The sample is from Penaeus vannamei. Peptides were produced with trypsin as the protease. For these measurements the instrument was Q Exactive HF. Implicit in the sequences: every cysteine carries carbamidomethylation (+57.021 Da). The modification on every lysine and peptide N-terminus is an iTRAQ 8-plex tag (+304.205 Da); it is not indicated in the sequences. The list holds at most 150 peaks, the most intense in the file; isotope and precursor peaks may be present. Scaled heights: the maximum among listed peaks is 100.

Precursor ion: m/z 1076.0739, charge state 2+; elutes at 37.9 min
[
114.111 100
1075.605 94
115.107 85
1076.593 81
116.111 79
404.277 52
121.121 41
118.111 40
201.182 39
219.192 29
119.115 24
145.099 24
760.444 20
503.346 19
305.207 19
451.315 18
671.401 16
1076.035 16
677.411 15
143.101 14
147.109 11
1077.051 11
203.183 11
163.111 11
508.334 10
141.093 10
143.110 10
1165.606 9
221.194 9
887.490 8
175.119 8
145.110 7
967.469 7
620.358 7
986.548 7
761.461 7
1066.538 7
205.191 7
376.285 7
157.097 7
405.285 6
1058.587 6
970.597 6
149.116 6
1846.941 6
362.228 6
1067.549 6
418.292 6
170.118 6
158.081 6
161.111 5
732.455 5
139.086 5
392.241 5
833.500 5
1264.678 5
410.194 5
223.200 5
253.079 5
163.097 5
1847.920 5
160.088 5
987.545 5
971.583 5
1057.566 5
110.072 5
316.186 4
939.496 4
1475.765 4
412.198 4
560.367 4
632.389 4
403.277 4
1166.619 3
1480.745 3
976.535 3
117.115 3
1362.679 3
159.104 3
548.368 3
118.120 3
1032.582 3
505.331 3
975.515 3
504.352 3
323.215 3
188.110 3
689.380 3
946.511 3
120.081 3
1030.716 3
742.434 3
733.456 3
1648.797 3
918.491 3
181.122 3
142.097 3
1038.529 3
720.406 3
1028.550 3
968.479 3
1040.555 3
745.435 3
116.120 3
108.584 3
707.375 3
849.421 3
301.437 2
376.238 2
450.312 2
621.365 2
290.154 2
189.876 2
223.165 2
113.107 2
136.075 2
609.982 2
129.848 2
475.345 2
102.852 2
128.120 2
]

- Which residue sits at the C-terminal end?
  Lysine [K].

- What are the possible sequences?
    VVGCSCVVVTDYGK, probability 99%

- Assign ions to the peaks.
  451.315 = y1, 508.334 = y2, 671.401 = y3, 887.490 = y5, 986.548 = y6, 1648.797 = y12, 404.277 = b1, 503.346 = b2, 560.367 = b3, 720.406 = b4, 967.469 = b6, 1066.538 = b7, 1165.606 = b8, 1264.678 = b9, 1480.745 = b11, 707.375 = y10-H2O²⁺, 376.285 = a1, 136.075 = Imm-Y, 113.107 = tag reporter, 114.111 = tag reporter, 115.107 = tag reporter, 116.111 = tag reporter, 116.120 = tag reporter, 117.115 = tag reporter, 118.111 = tag reporter, 118.120 = tag reporter, 119.115 = tag reporter, 121.121 = tag reporter, 504.352 = b2 M+1, 968.479 = b6 M+1, 987.545 = y6 M+1, 1067.549 = b7 M+1, 1166.619 = b8 M+1

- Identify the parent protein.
  40S ribosomal protein S12 (C7M84_000487, A0A423TWD2), residues 77 to 90.

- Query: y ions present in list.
  y1, y2, y3, y5, y6 and y12.

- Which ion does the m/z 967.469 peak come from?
  m/z 967.469 corresponds to b6, i.e. the first 6 residues (VVGCSC), charge 1+.